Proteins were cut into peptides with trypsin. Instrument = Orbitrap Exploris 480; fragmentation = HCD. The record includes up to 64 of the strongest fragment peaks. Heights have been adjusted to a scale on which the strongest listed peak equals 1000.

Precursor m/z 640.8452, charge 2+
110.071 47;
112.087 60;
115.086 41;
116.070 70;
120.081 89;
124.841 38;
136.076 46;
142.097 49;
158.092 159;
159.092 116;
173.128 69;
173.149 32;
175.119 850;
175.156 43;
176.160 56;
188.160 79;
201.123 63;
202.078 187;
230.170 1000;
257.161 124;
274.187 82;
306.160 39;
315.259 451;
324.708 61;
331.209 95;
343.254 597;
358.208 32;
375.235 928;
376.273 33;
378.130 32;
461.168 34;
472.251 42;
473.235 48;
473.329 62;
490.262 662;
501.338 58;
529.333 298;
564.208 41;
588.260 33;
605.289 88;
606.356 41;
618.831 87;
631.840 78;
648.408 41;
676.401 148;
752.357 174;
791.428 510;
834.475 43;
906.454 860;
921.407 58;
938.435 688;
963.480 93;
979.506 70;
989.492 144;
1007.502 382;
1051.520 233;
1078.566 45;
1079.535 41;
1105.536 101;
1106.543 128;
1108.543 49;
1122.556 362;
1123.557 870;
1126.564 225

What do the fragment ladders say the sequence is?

The precursor is at m/z 640.8452, its charge is 2+, and its neutral mass is 1279.676 Da.

y ladder as read from the C-terminus, with water plus a proton (19.018) as the base:
y1 175.119: +156.101 = R
y2 274.187: +99.068 = V
y3 375.235: +101.048 = T
y4 490.262: +115.027 = D
y5 605.289: +115.027 = D
y6 752.357: +147.068 = F
y7 938.435: +186.078 = W
From the last y ion up to MH+: 342.25 = L/I with the terminal +229.16

With a proton (1.007) as the starting point, the b ladder from the N-terminus reads:
b1 343.254: +342.247 = L/I with the terminal +229.16
b2 529.333: +186.079 = W
b3 676.401: +147.068 = F
b4 791.428: +115.027 = D
b5 906.454: +115.026 = D
b6 1007.502: +101.048 = T
The whole peptide (MH+ - H2O) lies 255.17 above the last b ion, matching a mass that would fit R + V

The matched peptide is [+229.1629]-IWFDDTVR, calculated mass 1279.676 Da. Note that the steps do not separate L from I.

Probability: 99%
Fragment matches:
mz,ion
112.087,Imm-R-NH3
120.081,Imm-F
158.092,y1-NH3
159.092,Imm-W
173.128,int TV-CO
175.119,y1
201.123,int TV
230.170,whole tag
257.161,y2-NH3
274.187,y2
315.259,a1
343.254,b1
358.208,y3-NH3
375.235,y3
378.130,int FDD
472.251,y4-H2O
473.235,y4-NH3
490.262,y4
501.338,a2
529.333,b2
564.208,int WFDD
588.260,y5-NH3
605.289,y5
631.840,parent-H2O++
648.408,a3
676.401,b3
752.357,y6
791.428,b4
906.454,b5
921.407,y7-NH3
938.435,y7
979.506,a6
989.492,b6-H2O
1007.502,b6